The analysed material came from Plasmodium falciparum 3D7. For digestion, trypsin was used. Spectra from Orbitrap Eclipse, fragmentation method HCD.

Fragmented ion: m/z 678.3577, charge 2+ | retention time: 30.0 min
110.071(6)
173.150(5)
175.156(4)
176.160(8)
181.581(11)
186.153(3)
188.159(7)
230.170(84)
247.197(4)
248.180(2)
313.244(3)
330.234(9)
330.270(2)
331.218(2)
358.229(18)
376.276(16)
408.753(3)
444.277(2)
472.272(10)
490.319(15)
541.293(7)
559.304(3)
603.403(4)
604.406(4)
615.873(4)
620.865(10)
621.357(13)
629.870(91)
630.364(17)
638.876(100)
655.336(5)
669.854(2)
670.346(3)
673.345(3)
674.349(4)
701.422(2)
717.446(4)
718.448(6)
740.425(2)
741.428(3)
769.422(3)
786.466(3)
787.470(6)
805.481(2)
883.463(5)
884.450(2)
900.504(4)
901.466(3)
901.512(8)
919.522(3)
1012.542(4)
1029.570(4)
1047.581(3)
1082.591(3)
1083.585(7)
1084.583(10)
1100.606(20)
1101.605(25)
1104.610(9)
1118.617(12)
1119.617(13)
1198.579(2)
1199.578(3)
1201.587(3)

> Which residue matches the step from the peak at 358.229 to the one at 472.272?
For a gap of 114.043, the match is asparagine (N), with residue mass 114.043.

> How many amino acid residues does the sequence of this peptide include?
Length: 7 residues.

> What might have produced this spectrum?
[TMT6plex]-QNS[Phospho]NINK[TMT6plex]
Certainty: very high

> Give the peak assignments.
230.170 is cleaved tag; 330.234 is a1; 358.229 is b1; 376.276 is y1; 444.277 is a2; 472.272 is b2; 490.319 is y2; 541.293 is b3-H3PO4; 603.403 is y3; 655.336 is b4-H3PO4; 717.446 is y4; 786.466 is y5-H3PO4; 884.450 is y5; 900.504 is y6-H3PO4

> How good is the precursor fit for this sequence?
The m/z calculates to 678.3579, so the error is -0.2 ppm.